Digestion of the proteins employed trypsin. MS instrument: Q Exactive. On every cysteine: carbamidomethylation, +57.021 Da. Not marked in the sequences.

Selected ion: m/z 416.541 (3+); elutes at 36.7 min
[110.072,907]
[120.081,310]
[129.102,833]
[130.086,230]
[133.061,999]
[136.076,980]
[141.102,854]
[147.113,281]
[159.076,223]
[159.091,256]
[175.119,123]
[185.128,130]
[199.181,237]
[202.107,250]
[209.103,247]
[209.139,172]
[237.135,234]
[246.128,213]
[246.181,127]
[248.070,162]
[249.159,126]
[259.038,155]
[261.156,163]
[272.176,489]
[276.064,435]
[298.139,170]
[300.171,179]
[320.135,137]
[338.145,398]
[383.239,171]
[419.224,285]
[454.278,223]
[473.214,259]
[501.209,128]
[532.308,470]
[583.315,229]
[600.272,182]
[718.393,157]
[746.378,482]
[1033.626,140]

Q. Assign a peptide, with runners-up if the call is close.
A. DCIIYEAHVK (confidence 0.99)

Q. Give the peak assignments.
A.
immonium H	110.072
y1-H2O	129.102
y1-NH3	130.086
immonium Y	136.076
y1	147.113
y2	246.181
a2	248.070
b2	276.064
int(EAH-H2O)	320.135
int(EAH)	338.145
y3	383.239
y4	454.278
int(YEAH)	501.209
y5	583.315
y6	746.378